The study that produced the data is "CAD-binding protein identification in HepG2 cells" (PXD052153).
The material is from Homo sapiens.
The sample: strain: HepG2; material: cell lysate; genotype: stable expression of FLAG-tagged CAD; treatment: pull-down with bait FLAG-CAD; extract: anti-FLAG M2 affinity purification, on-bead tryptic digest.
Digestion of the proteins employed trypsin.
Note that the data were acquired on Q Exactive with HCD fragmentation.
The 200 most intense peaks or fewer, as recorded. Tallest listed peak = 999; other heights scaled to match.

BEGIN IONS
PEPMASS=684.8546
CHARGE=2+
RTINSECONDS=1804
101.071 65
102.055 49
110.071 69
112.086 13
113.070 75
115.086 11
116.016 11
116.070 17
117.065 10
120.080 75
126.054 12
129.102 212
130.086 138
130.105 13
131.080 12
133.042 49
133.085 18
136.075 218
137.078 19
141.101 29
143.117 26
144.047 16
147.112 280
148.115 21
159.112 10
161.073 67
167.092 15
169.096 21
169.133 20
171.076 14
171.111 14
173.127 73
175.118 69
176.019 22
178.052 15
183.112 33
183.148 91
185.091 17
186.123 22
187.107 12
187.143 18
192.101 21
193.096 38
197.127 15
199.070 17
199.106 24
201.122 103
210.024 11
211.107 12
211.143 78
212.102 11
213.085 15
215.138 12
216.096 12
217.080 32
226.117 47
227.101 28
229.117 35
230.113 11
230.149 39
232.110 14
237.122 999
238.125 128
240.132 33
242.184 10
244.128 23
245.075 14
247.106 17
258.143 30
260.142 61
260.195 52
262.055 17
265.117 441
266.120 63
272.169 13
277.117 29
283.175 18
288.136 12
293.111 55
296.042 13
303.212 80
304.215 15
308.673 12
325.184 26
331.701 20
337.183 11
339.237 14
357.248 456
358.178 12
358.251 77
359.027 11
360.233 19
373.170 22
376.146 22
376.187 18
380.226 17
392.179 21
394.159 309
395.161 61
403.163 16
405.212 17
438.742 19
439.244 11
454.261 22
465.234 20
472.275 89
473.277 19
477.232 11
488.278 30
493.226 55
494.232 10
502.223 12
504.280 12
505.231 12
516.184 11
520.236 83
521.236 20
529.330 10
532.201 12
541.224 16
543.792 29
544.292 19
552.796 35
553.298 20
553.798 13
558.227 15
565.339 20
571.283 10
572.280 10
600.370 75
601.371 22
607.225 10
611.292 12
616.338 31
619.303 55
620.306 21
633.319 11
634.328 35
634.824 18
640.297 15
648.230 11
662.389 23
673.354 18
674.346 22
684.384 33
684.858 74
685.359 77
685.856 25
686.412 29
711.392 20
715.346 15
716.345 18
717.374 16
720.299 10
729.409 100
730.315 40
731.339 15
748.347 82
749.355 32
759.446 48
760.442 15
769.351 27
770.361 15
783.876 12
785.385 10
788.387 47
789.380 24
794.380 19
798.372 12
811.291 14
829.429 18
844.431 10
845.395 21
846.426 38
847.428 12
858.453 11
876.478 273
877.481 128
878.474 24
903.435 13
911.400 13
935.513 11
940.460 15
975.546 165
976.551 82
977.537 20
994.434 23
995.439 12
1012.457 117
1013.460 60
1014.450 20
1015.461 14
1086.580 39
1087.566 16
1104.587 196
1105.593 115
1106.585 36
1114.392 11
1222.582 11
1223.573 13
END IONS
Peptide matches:
1. TYEVFEKDPIK	confident, 99%
PTMs: none; Chemical formula: C64H97N13O20; Calculated mass: 1367.6973 Da; Backbone bonds with an ion: 10 of 10; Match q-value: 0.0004; Species: Homo sapiens; Observed mass: 1367.695 Da; Specificity: one end was not made by the enzyme; Residues whose order the peaks leave open: none
Fragment ions: a2 at 237.122, y3 at 357.248, b2 at 265.117, b3 at 394.159, y1 at 147.112, y7 at 876.478, Y immonium at 136.075, y1-H2O at 129.102, y9 at 1104.587, y8 at 975.546, y1-NH3 at 130.086, y7 13C at 877.481, a2 13C at 238.125, b8 at 1012.457, y9 13C at 1105.593, internal-EV-CO at 201.122, y6 at 729.409, internal-PI-CO at 183.148, y4 at 472.275, internal-FEKD at 520.236, y8 13C at 976.551, internal-PI at 211.143, y3 13C at 358.251, F immonium at 120.080, y5 at 600.370, b2 13C at 266.120, b3 13C at 395.161, b8 13C at 1013.460, b4 at 493.226, internal-YE at 293.111, y2 at 260.195, E immonium at 102.055, y9-H2O at 1086.580, internal-EK-CO at 230.149, y9^2 at 552.796, internal-EV at 229.117, y10^2 at 634.328, internal-EK-H2O at 240.132, internal-EK at 258.143, y8^2 at 488.278, y9-H2O^2 at 543.792, internal-FE at 277.117, internal-KD at 244.128, y4-H2O at 454.261, internal-EKD at 373.170, y5 13C at 601.371, b3-H2O at 376.146, internal-YEV at 392.179, y1 13C at 148.115, a4 at 465.234, y9^2 13C at 553.298, internal-FEKD 13C at 521.236, y9-H2O^2 13C at 544.292, y4 13C at 473.277, Y immonium 13C at 137.078, y7^2 at 438.742, internal-EVF at 376.187, y10^2 13C at 634.824, internal-FEK at 405.212, internal-DP-CO at 185.091, b2-H2O at 247.106, y9-NH3 at 1087.566, b5 at 640.297, internal-DP at 213.085, y3-H2O at 339.237, y1-H2O 13C at 130.105, y9^2 13C2 at 553.798, internal-EV-H2O at 211.107, internal-VFEK at 504.280, y7^2 13C at 439.244, b10 at 1222.582, b4 13C at 494.232, y2-H2O at 242.184